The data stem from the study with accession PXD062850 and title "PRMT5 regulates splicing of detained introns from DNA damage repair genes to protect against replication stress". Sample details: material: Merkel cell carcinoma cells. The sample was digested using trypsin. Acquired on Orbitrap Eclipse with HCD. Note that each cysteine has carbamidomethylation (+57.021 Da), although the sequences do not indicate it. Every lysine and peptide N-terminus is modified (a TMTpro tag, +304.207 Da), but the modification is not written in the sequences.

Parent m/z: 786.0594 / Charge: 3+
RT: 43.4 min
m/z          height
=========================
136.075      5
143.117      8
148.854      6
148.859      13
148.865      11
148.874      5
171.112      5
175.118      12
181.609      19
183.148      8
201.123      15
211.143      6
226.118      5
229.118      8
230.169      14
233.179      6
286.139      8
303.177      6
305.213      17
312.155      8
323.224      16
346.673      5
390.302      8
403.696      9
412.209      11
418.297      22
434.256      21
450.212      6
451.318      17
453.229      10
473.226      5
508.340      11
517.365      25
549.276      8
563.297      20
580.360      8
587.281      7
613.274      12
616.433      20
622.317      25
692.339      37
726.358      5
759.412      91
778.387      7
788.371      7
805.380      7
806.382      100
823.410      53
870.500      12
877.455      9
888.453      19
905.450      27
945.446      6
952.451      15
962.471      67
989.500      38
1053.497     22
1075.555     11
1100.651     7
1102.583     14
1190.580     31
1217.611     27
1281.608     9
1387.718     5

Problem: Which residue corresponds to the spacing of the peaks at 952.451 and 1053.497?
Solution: Gap: 101.046 | Match: threonine (T) | Residue mass: 101.048

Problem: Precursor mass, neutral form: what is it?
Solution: 2355.156 Da, the result of (m/z minus 1.00728) times 3.

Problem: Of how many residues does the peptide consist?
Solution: A total of 17 residues.

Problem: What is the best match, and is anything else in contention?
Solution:
1. EEENVGIDITEPLYM[Oxidation]QR (0.99)

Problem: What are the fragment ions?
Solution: 136.08 (imm. Y), 143.12 (GI-CO internal), 171.11 (GI internal), 175.12 (y1), 183.15 (PL-CO internal), 201.12 (ID-CO internal), 211.14 (PL internal), 229.12 (ID internal), 286.14 (GID internal), 303.18 (y2), 305.21 (cleaved tag), 403.70 (y6-NH3²⁺), 412.21 (y6²⁺), 434.26 (b1), 450.21 (y3), 549.28 (y4-CH4SO), 563.30 (b2), 613.27 (y4), 692.34 (b3), 726.36 (y5), 759.41 (y6-CH4SO), 778.39 (a4), 788.37 (b4-H2O), 806.38 (b4), 823.41 (y6), 877.46 (a5), 888.45 (y7-CH4SO), 905.45 (b5), 945.45 (b6-NH3), 952.45 (y7), 962.47 (b6), 989.50 (y8-CH4SO), 1053.50 (y8), 1075.56 (b7), 1102.58 (y9-CH4SO), 1190.58 (b8), 1217.61 (y10-CH4SO), 1281.61 (y10), 1387.72 (y12-CH4SO)

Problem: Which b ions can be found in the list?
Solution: b1, b2, b3, b4, b5, b6, b7 and b8.